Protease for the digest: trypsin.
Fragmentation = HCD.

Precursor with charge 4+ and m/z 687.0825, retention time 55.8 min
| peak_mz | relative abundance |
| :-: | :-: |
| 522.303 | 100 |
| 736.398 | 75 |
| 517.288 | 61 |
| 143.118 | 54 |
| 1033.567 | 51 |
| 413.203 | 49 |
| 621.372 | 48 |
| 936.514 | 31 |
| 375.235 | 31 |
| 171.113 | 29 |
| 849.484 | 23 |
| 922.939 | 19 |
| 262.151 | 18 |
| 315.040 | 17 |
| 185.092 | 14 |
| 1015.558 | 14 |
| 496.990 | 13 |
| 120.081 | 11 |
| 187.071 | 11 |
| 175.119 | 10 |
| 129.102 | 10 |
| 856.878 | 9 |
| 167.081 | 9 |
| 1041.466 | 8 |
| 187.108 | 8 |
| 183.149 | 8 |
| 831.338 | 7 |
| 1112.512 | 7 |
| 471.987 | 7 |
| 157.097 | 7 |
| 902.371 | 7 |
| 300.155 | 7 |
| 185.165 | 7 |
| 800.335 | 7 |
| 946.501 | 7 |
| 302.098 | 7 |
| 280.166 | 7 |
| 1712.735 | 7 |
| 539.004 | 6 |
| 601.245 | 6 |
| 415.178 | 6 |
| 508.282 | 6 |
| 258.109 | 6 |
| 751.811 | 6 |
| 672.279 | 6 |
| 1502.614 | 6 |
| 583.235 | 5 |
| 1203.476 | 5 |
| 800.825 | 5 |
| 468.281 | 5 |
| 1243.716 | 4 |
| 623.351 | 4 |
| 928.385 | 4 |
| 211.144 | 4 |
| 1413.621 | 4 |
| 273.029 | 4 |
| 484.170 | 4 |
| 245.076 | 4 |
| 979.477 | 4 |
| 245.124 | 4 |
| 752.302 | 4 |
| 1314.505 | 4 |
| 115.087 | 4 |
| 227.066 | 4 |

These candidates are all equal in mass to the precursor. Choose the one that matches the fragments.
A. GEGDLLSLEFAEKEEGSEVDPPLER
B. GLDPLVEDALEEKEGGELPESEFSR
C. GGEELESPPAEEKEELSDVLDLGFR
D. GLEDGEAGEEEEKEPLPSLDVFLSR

Answer: D (GLEDGEAGEEEEKEPLPSLDVFLSR). Tally of matched b and y ions: 2 for A, 3 for B, 1 for C and 21 for D.

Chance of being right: 0.99
Peak assignments: 175.119 -> y1+, 262.151 -> y2+, 375.235 -> y3+, 522.303 -> y4+, 621.372 -> y5+, 736.398 -> y6+, 849.484 -> y7+, 936.514 -> y8+, 1033.567 -> y9+, 517.288 -> y9++, 171.113 -> b2+, 300.155 -> b3+, 415.178 -> b4+, 601.245 -> b6+, 672.279 -> b7+, 1502.614 -> b14+, 751.811 -> b14++, 800.335 -> b15++, 1712.735 -> b16+, 856.878 -> b16++, 1112.512 -> b21++, 245.124 -> y2-NH3+, 1015.558 -> y9-H2O+, 508.282 -> y9-H2O++, 583.235 -> b6-H2O+, 143.118 -> a2+, 157.097 -> internal-PS-CO, 167.081 -> internal-PS-H2O, 183.149 -> internal-PL-CO, 185.092 -> internal-PS, 187.071 -> internal-GE, 211.144 -> internal-PL, 227.066 -> internal-ED-H2O, 245.076 -> internal-ED, 258.109 -> internal-GEA, 302.098 -> internal-EDG, 413.203 -> internal-PSLD, 468.281 -> internal-KEPL, 120.081 -> imm(F)